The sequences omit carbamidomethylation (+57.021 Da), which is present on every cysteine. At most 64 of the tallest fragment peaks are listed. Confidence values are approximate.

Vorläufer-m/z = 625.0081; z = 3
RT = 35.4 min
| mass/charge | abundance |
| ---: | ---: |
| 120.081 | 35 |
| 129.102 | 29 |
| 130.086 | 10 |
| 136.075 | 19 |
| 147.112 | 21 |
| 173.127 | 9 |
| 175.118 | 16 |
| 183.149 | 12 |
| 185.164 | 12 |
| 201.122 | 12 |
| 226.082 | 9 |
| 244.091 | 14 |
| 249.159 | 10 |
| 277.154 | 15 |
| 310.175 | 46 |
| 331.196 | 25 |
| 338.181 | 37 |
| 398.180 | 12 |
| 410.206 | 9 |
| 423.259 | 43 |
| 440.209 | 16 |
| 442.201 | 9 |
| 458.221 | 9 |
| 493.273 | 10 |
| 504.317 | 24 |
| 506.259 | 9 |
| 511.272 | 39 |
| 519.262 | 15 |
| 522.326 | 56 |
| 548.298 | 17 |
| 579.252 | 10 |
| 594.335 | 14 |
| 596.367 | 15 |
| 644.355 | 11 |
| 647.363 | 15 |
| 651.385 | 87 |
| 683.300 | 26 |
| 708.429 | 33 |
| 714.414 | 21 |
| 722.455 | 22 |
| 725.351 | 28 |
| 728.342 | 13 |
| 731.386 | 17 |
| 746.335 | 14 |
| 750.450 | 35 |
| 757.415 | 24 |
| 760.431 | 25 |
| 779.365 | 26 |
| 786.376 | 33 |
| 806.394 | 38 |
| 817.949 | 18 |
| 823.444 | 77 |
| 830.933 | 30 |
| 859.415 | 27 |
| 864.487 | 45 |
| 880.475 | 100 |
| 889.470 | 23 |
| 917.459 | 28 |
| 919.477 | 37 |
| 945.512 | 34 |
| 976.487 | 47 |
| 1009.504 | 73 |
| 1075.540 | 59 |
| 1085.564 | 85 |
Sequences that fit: {"KVLYFVNEGDSVVLYK": "firm, 99%"}
Formula: C89H137N19O25
Calculated mass: 1872.0033 Da
Share of listed intensity explained: 43%
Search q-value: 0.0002
From protein: TOG domain-containing protein (PPAR00522_LOCUS16125, A0A7S0VCH6)
Location: 74-89
Residues the ladder does not order: K1-Y4, S11-V12
Ion assignments: 147.112: y1, 310.175: y2, 423.259: y3, 522.326: y4, 708.429: y6, 823.444: y7, 880.475: y8, 1009.504: y9, 504.317: b4, 651.385: b5, 750.450: b6, 864.487: b7, 129.102: y1-H2O, 130.086: y1-NH3, 722.455: a6, 410.206: int(YFV), 120.081: imm. F, 136.075: imm. Y

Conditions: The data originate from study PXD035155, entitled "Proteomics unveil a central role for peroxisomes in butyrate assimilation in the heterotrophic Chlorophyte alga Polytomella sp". Species of origin: Polytomella sp. SAG 198.80. Sample conditions: strain: SAG 198.80; material: cells; medium: HBP medium with butyrate (1 gC/L); time: exponential growth phase. enzyme=trypsin. MS/MS acquired on Q Exactive HF.